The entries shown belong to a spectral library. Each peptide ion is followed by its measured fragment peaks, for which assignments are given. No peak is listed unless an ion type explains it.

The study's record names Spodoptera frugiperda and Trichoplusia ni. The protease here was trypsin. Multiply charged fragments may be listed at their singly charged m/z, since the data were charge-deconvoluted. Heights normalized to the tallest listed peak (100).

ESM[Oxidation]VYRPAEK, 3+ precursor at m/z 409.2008
129.102 39 y1-H2O
130.087 42 y1-NH3
147.113 44 y1
199.071 16 b2-H2O
258.146 16 y2-H2O
346.107 30 b3-H2O
444.246 43 y4
600.346 21 y5
763.412 50 y6
862.480 100 y7
945.517 23 y8-CH4SO
1015.488 40 b9-CH4SO
Conf.: high, 99%

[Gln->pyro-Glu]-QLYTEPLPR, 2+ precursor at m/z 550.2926
136.076 33 Y immonium
175.119 3 y1
197.128 4 a2
203.103 2 internal-TE-CO
213.088 5 internal-TE-H2O
225.123 1 b2
231.097 4 internal-TE
237.123 5 internal-YT-CO
241.659 4 y4^2
247.108 10 internal-YT-H2O
255.146 6 y2-NH3
265.119 4 internal-YT
272.172 14 y2
360.193 2 a3
376.149 2 internal-YTE-H2O
385.255 3 y3
388.187 6 b3
394.161 1 internal-YTE
461.238 1 a4
465.282 1 y4-NH3
471.224 22 b4-H2O
482.309 100 y4
489.235 9 b4
593.341 4 y5-H2O
600.265 4 b5-H2O
611.352 22 y5
712.399 26 y6
857.451 3 y7-H2O
875.463 3 y7
Conf.: high, 99%

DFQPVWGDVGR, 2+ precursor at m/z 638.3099
120.081 5 F immonium
159.092 10 W immonium
169.134 4 internal-PV-CO
197.128 4 internal-PV
235.108 29 a2
263.103 6 b2
331.210 13 y3
498.255 6 y9-H2O^2
503.261 12 y5
689.336 19 y6
788.411 4 y7
868.439 4 y8-NH3
885.462 100 y8
Conf.: high, 99%

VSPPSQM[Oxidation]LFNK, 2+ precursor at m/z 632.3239
120.081 1 F immonium
129.103 4 y1-H2O
147.113 3 y1
157.097 3 internal-SP-CO
159.113 3 a2
185.092 2 internal-SP
187.108 3 b2
244.130 1 y2-NH3
261.156 4 y2
408.229 1 y3
557.237 2 internal-PPSQM[Oxidation]
670.324 4 internal-PPSQM[Oxidation]L
720.343 1 internal-PSQM[Oxidation]LF
819.435 2 y7-CH4SO
883.432 5 y7
916.489 11 y8-CH4SO
980.489 34 y8
1013.542 33 y9-CH4SO
1059.523 4 y9-H2O
1077.541 100 y9
1164.577 1 y10
Conf.: high, 99%

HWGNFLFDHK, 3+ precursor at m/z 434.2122
120.081 100 F immonium
129.102 8 y1-H2O
253.093 14 internal-DH
266.162 17 y2-H2O
284.172 57 y2
296.152 20 a2
324.146 40 b2
399.196 8 y3
495.209 83 b4
528.259 13 y4-H2O
546.266 48 y4
614.285 29 a5
642.278 54 b5
659.347 11 y5
Conf.: high, 99%